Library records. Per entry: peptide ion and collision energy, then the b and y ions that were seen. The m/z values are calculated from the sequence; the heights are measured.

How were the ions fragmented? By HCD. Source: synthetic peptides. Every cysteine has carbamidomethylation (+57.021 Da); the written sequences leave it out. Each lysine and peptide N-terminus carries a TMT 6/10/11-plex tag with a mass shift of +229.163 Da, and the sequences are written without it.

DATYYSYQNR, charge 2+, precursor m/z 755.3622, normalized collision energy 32
175.119 : 72 [y1]
289.162 : 11 [y2]
345.197 : 94 [b1]
416.234 : 42 [b2]
417.220 : 12 [y3]
517.282 : 53 [b3]
580.284 : 16 [y4]
667.316 : 28 [y5]
680.345 : 74 [b4]
830.379 : 40 [y6]
843.409 : 61 [b5]
930.441 : 75 [b6]
993.442 : 36 [y7]
1093.504 : 38 [b7]
1094.490 : 59 [y8]
1165.527 : 100 [y9]
1221.562 : 34 [b8]
1335.605 : 32 [b9]

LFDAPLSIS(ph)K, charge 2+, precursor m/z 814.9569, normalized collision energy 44
343.254 : 92 [b1]
376.276 : 80 [y1]
490.323 : 14 [b2]
605.350 : 100 [b3]
676.387 : 23 [b4]
773.440 : 7 [b5]
973.556 : 5 [b7]

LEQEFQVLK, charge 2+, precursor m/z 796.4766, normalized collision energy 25
343.254 : 41 [b1]
376.276 : 100 [y1]
472.297 : 65 [b2]
489.360 : 73 [y2]
588.428 : 26 [y3]
600.355 : 15 [b3]
716.487 : 41 [y4]
729.398 : 61 [b4]
863.555 : 64 [y5]
876.466 : 25 [b5]
992.598 : 31 [y6]
1004.525 : 40 [b6]
1103.593 : 74 [b7]
1120.656 : 70 [y7]
1216.677 : 84 [b8]
1249.699 : 50 [y8]

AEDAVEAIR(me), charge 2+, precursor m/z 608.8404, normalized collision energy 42
189.135 : 100 [y1]
301.207 : 19 [b1]
302.219 : 5 [y2]
373.256 : 32 [y3]
430.250 : 14 [b2]
502.298 : 5 [y4]
545.277 : 66 [b3]
601.367 : 4 [y5]
616.314 : 71 [b4]
672.404 : 45 [y6]
715.382 : 48 [b5]
787.431 : 11 [y7]
844.425 : 63 [b6]
915.462 : 30 [b7]
916.473 : 19 [y8]
1028.546 : 4 [b8]

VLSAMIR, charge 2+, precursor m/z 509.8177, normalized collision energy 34
175.119 : 100 [y1]
288.203 : 4 [y2]
329.239 : 38 [b1]
419.243 : 2 [y3]
442.323 : 13 [b2]
490.281 : 4 [y4]
529.355 : 15 [b3]
577.313 : 15 [y5]
600.392 : 57 [b4]
690.397 : 33 [y6]
731.432 : 72 [b5]
844.516 : 18 [b6]

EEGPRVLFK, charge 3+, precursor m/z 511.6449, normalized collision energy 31
262.176 : 3 [y2++]
318.718 : 2 [y3++]
359.213 : 12 [b1]
376.276 : 16 [y1]
399.719 : 27 [b5++]
449.253 : 3 [b6++]
488.255 : 33 [b2]
494.829 : 4 [y6++]
505.795 : 3 [b7++]
523.344 : 100 [y2]
545.277 : 11 [b3]
579.329 : 5 [b8++]
587.861 : 19 [y8++]
636.428 : 18 [y3]
735.497 : 14 [y4]